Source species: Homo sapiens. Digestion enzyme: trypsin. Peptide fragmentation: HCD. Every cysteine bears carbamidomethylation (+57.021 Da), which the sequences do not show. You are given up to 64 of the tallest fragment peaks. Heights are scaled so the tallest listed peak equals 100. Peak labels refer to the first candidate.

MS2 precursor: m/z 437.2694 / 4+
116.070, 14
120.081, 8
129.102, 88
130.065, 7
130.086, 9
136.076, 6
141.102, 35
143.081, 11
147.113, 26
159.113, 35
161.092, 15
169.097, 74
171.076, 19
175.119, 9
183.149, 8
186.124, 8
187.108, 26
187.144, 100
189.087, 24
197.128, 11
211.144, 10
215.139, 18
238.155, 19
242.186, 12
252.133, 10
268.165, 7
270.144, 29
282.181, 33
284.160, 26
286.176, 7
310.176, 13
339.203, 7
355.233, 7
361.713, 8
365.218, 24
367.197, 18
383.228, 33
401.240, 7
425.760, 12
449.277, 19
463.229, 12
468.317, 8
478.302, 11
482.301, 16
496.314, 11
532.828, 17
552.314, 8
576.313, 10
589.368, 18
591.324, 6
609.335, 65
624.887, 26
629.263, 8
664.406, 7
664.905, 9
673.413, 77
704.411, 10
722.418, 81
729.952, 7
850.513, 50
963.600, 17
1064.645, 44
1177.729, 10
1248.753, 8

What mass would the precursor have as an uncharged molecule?
Using (m/z − 1.00728) × 4, the mass is 1745.048 Da.

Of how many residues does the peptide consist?
Its length is 17 residues.

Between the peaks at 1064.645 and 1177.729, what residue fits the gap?
It works out to 113.084, which fits leucine or isoleucine (L/I) (residue mass 113.084).

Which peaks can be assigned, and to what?
147.113: y1+ +K
310.176: y2+ +Y
367.197: y3+ +G
552.314: y5+ +GK
609.335: y6+ +G
722.418: y7+ +L
361.713: y7++
850.513: y8+ +K
425.760: y8++
963.600: y9+ +L
482.301: y9++
1064.645: y10+ +T
532.828: y10++
1177.729: y11+ +I
589.368: y11++
624.887: y12++ +A
673.413: y13++ +P
449.277: y13+++
729.952: y14++ +L
187.108: b2+ +VS
401.240: b4+ +TL
129.102: y1-H2O+
130.086: y1-NH3+
664.905: y13-NH3++
169.097: b2-H2O+
270.144: b3-H2O+
383.228: b4-H2O+
664.406: b7-H2O+
159.113: a2+
161.092: internal ST-CO
171.076: internal ST-H2O
183.149: internal LP-CO
186.124: internal GK
187.144: internal TL-CO
189.087: internal ST
197.128: internal TL-H2O
211.144: internal LP
215.139: internal TL
242.186: internal LK
268.165: internal AIT-H2O
282.181: internal LPA
286.176: internal AIT
496.314: internal PAITL
136.076: immonium Y

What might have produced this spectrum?
VSTLPAITLKLGGKGYK
Estimated probability: 0.99

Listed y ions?
y1, y2, y3, y5, y6, y7, y8, y9, y10, y11, y12, y13 and y14.

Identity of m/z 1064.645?
The ion observed at m/z 1064.645 is y10+. It represents the last 10 residues (TLKLGGKGYK), charge 1+.